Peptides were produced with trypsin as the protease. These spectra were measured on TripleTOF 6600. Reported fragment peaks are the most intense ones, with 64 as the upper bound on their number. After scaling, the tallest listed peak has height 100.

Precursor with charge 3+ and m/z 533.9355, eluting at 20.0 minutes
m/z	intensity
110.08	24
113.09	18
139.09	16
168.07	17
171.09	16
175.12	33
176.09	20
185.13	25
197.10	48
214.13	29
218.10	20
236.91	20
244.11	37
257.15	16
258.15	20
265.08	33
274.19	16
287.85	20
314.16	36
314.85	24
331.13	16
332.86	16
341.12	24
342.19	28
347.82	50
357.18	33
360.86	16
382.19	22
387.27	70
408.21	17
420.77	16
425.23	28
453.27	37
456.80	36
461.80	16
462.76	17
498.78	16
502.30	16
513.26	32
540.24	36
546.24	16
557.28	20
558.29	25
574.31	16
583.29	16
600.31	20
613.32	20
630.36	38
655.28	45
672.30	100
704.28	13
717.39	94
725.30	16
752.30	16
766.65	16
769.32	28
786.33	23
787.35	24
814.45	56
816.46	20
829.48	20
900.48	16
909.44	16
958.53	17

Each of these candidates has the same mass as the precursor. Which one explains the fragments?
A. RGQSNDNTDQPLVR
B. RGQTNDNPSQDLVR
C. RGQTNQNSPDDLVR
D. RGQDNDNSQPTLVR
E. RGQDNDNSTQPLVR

B.

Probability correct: 99%
Fragment matches: 175.12 (y1) | 197.10 (b2-NH3) | 214.13 (b2) | 274.19 (y2) | 342.19 (b3) | 357.18 (internal-QDL) | 387.27 (y3) | 425.23 (b4-H2O) | 502.30 (y4) | 513.26 (y9-H2O²⁺) | 557.28 (b5) | 613.32 (y5-NH3) | 630.36 (y5) | 655.28 (b6-NH3) | 672.30 (b6) | 717.39 (y6) | 769.32 (b7-NH3) | 786.33 (b7) | 814.45 (y7)